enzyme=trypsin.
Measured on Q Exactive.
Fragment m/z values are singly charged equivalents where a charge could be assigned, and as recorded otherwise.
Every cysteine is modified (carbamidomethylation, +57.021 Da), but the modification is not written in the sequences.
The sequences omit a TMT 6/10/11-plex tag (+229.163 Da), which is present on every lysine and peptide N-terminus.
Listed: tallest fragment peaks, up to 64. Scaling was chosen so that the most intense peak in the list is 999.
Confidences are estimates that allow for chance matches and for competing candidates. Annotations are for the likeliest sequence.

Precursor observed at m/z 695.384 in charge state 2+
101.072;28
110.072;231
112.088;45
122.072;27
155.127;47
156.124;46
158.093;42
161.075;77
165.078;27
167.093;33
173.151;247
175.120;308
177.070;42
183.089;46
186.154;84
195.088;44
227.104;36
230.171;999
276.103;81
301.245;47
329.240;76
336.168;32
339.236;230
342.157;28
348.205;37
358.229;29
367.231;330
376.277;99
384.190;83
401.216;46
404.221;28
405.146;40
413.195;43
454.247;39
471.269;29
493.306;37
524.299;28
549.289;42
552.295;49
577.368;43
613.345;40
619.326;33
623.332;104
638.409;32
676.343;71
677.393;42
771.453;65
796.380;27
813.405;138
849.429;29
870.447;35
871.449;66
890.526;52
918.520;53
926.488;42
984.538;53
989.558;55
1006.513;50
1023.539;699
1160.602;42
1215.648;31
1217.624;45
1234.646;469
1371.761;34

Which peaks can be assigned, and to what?
175.120 y_1, 401.216 y_3, 619.326 y_5, 676.343 y_6, 813.405 y_7, 926.488 y_8, 1023.539 y_9, 367.231 b_1, 577.368 b_3, 771.453 b_5, 918.520 b_6, 989.558 b_7, 1215.648 b_9, 158.093 y_1-NH3, 384.190 y_3-NH3, 454.247 y_4-H2O, 796.380 y_7-NH3, 1006.513 y_9-NH3, 339.236 a_1, 890.526 a_6, 167.093 internal HG-CO, 195.088 internal HG, 227.104 internal PE, 342.157 internal HGF, 348.205 internal PLH, 413.195 internal HGFA, 552.295 internal PLHGF, 623.332 internal PLHGFA, 110.072 imm. H, 112.088 imm. R-NH3, 230.171 cleaved tag

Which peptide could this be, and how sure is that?
1. HPLHGFAPER, very strong, 99%

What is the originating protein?
Universal stress protein, UspA family (H16_A0533, Q0KE88), residues 99 to 108 (shared; other genes: 1).

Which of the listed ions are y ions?
y1, y3, y5, y6, y7, y8 and y9.

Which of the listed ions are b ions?
b1, b3, b5, b6, b7 and b9.

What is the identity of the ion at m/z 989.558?
The ion b_7 accounts for m/z 989.558: the first 7 residues (HPLHGFA), charge 1+.